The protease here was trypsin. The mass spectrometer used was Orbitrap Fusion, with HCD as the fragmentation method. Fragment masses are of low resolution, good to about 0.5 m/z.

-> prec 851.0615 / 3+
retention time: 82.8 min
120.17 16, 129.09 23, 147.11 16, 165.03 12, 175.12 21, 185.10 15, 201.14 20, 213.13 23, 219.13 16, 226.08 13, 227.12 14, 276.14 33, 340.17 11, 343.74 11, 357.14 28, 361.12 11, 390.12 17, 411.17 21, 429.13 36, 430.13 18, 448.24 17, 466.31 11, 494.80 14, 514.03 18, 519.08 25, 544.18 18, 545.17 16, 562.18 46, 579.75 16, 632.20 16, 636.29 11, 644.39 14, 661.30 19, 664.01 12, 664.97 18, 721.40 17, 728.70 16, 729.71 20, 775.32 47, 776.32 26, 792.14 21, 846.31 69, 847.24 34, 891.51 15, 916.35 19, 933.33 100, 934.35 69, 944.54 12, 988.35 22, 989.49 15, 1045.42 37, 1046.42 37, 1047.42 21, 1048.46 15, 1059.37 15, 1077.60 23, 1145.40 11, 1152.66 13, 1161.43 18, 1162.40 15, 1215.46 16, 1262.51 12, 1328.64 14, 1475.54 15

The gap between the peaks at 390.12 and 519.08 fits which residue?
A gap of 128.96 fits glutamate (E), residue mass 129.04.

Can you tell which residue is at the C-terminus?
Arginine, symbol R.

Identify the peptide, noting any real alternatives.
FQNEIGSSVDPDTDLSANVNSWR (prob. 0.99)

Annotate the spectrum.
120.17 [imm(F)], 175.12 [y1], 276.14 [b2], 361.12 [y2], 390.12 [b3], 448.24 [y3], 519.08 [b4], 544.18 [y4-H2O], 562.18 [y4], 632.20 [b5], 636.29 [b12-H2O++], 661.30 [y5], 775.32 [y6], 846.31 [y7], 847.24 [y7 13C], 916.35 [y8-NH3], 933.33 [y8], 934.35 [y8 13C], 1046.42 [y9], 1047.42 [y9 13C], 1059.37 [b10-H2O], 1077.60 [b10], 1161.43 [y10], 1162.40 [y10 13C], 1262.51 [y11]

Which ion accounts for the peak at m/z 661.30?
Peak at m/z 661.30, assigned y5: the last 5 residues (VNSWR), charge 1+.

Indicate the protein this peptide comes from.
TRAF-type zinc finger domain-containing protein 1 (trafd1.L, A0A1L8I1A6), residues 233 to 255.

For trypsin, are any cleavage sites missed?
No missed cleavages.

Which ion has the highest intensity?
That's y8 at m/z 933.33, in other words the last 8 residues (SANVNSWR), charge 1+.